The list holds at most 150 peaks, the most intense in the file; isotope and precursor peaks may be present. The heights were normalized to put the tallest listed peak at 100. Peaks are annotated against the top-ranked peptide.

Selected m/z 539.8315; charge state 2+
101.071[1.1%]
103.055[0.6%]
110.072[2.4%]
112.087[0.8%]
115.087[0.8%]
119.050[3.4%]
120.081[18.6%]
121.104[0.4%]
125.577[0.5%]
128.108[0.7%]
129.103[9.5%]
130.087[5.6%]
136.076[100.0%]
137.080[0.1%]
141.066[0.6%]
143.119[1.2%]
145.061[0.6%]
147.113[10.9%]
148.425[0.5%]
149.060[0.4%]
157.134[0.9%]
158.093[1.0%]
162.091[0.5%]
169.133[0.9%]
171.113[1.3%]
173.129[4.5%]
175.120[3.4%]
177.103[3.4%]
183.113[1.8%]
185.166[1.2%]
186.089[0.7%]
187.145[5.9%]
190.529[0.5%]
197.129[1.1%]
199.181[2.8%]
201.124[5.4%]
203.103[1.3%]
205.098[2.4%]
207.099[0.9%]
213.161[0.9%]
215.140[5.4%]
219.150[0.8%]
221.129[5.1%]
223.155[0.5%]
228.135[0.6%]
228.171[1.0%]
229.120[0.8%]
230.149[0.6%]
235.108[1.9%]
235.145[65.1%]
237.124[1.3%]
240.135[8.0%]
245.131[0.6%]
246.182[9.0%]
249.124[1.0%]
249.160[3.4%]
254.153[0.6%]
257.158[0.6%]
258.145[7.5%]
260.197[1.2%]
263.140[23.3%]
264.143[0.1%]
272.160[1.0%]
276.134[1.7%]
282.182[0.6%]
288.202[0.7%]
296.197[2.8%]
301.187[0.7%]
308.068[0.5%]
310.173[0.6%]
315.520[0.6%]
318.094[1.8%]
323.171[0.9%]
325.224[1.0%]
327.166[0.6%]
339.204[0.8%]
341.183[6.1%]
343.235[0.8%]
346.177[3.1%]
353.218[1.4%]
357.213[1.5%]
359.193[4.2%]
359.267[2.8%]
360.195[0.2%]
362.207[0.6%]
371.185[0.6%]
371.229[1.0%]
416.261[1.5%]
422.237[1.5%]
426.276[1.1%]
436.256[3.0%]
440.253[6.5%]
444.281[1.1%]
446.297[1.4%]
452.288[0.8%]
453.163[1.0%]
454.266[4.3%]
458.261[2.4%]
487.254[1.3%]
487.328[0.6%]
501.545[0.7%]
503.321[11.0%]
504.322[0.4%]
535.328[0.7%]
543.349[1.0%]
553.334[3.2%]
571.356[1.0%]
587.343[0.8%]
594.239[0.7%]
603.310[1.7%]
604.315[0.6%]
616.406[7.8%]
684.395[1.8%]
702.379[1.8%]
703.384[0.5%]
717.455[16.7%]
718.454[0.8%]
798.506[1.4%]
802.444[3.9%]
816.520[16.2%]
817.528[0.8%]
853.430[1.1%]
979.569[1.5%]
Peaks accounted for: 136.08 imm(Y), 235.15 a2, 263.14 b2, 717.46 y7, 816.52 y8, 503.32 y5, 147.11 y1, 129.10 y1-H2O, 246.18 y2, 240.14 internal LGS-H2O, 616.41 y6, 258.15 internal LGS, 187.15 internal TL-CO, 130.09 y1-NH3, 215.14 internal TL, 201.12 internal VT, 173.13 internal VT-CO, 359.19 internal TLGS, 359.27 y3, 702.38 b7-H2O, 183.11 internal VT-H2O, 357.21 internal GSIV, 798.51 y8-H2O, 446.30 y4, 171.11 internal LG, 185.17 internal IV-CO, 143.12 internal LG-CO, 197.13 internal TL-H2O, 228.17 y2-H2O, 371.23 internal VTLG, 272.16 internal TLG, 213.16 internal IV, 718.45 y7 M+1, 817.53 y8 M+1, 254.15 internal TLG-H2O, 245.13 b2-H2O, 145.06 internal GS, 362.21 b3, 703.38 b7-H2O M+1, 504.32 y5 M+1, 360.20 internal TLGS M+1, 137.08 imm(Y) M+1, 264.14 b2 M+1
Top candidate: VYVTLGSIVK
Assignment confidence: very strong
Other contenders: none
Modifications: none
Chemical formula: C51H87N11O14
Matched intensity: 71%
Bonds covered: 8 of 9
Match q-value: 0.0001
Source protein: Efflux transporter, RND family, MFP subunit (HMPREF9195_01094, A0AA87TF36)

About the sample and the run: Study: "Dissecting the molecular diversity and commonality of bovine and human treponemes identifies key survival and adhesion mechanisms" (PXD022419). Conditions of this sample: organism: Treponema sp. T19; material: cell pellet. The proteins had been digested by trypsin. The data come from Q Exactive.